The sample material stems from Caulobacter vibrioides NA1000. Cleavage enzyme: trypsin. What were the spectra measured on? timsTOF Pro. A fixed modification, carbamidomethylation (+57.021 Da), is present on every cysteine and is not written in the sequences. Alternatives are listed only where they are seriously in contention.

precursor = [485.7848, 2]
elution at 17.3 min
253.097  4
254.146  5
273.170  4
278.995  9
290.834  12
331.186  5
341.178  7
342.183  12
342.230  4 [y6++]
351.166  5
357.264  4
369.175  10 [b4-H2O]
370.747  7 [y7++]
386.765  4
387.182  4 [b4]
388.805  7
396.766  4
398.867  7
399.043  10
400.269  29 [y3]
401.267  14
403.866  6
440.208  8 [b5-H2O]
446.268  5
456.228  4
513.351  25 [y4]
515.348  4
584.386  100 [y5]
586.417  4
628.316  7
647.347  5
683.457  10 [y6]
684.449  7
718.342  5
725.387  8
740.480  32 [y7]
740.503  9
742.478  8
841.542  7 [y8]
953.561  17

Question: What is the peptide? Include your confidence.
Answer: {"ETGVALKPR": 0.99}

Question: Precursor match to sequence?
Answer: m/z calculated: 485.7876. Resulting error: -5.8 ppm.

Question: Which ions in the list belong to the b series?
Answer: b4.

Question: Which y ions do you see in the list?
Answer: y3, y4, y5, y6, y7 and y8.